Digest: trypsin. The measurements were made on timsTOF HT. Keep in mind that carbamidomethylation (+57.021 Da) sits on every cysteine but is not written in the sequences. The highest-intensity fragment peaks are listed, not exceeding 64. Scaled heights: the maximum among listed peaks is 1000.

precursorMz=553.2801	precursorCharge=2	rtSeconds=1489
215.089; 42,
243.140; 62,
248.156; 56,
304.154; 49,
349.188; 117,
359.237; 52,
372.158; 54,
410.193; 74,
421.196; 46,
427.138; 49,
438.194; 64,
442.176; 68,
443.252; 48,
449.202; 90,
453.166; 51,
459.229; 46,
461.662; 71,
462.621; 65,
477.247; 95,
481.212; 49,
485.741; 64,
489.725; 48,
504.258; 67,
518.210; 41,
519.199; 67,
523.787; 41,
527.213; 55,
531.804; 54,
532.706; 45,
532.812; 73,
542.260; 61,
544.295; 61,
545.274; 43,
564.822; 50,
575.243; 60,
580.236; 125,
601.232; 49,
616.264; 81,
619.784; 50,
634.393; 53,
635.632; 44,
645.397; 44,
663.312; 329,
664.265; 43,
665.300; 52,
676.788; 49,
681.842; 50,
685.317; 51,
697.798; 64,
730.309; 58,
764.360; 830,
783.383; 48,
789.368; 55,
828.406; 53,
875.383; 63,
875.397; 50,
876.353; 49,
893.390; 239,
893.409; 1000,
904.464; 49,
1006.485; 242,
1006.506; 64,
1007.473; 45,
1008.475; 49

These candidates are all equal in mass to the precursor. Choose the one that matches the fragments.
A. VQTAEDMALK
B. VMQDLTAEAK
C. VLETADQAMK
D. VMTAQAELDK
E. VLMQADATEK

Pick C, VLETADQAMK. Count the b and y ions that match: 1 for A, 1 for B, 8 for C, 2 for D and 2 for E.

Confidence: firm, 99%
Identified fragments:
349.188,y3
477.247,y4
663.312,y6
764.360,y7
893.409,y8
1006.485,y9
443.252,b4
828.406,b8
575.243,y5-NH3
875.397,y8-H2O
438.194,y8-H2O++